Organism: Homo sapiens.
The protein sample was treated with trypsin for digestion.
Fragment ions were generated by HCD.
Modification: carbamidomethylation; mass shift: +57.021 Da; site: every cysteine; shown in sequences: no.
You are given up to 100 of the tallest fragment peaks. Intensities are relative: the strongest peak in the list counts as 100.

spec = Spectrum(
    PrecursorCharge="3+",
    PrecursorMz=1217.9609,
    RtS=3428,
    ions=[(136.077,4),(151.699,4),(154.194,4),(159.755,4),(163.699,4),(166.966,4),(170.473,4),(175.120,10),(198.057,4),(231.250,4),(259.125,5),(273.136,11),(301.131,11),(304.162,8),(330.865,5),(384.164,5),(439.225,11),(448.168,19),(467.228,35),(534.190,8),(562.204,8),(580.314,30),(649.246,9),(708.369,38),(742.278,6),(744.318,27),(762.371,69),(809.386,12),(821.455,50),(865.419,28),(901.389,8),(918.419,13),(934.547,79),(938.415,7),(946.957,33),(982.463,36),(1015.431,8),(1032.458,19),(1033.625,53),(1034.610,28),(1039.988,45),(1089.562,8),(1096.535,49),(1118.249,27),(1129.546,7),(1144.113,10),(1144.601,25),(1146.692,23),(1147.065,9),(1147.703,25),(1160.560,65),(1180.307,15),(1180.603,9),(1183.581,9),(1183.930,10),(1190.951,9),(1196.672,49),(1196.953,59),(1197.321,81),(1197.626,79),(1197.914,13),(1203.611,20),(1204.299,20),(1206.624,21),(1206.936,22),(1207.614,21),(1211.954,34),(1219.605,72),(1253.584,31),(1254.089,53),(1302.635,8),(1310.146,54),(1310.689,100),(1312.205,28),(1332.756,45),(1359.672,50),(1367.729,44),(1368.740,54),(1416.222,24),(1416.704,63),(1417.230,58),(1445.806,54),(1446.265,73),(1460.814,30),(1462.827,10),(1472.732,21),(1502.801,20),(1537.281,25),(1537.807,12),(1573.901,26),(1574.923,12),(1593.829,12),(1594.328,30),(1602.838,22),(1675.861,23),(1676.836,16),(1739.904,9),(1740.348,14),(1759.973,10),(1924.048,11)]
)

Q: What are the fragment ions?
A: 175.12 y_1; 304.16 y_2; 467.23 y_3; 580.31 y_4; 708.37 y_5; 821.46 y_6; 934.55 y_7; 1146.69 y_9; 1332.76 y_11; 1460.81 y_12; 1573.90 y_13; 1759.97 y_15; 1144.11 y_19^2+; 1310.69 y_22^2+; 1367.73 y_23^2+; 1417.23 y_24^2+; 1602.84 y_28^2+; 301.13 b_2; 448.17 b_3; 562.20 b_4; 649.25 b_5; 918.42 b_8; 1032.46 b_9; 865.42 b_15^2+; 946.96 b_16^2+; 982.46 b_17^2+; 1039.99 b_18^2+; 1096.54 b_19^2+; 1160.56 b_20^2+; 1253.58 b_22^2+; 1310.15 b_23^2+; 1359.67 b_24^2+; 1416.22 b_25^2+; 1472.73 b_26^2+; 1593.83 y_28-H2O^2+; 1594.33 y_28-NH3^2+; 744.32 b_6-H2O; 901.39 b_8-NH3; 1015.43 b_9-NH3; 273.14 a_2; 1211.95 precursor-H2O^3+; 136.08 immonium Y; 1147.70 y_9 isotope; 1254.09 b_22^2+ isotope

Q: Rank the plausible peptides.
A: NWM(ox)NSLGVNPHVNHLYADLQDALVILQLYER [very high, 99%]

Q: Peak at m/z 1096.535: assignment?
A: At m/z 1096.535 the ion is b_19^2+, which denotes the first 19 residues (NWMNSLGVNPHVNHLYADL), charge 2+.

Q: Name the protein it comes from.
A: Plastin-3 (PLS3, P13797), residues 405 to 435.

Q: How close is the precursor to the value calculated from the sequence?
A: A theoretical m/z of 1217.9507 puts the error at +8.3 ppm.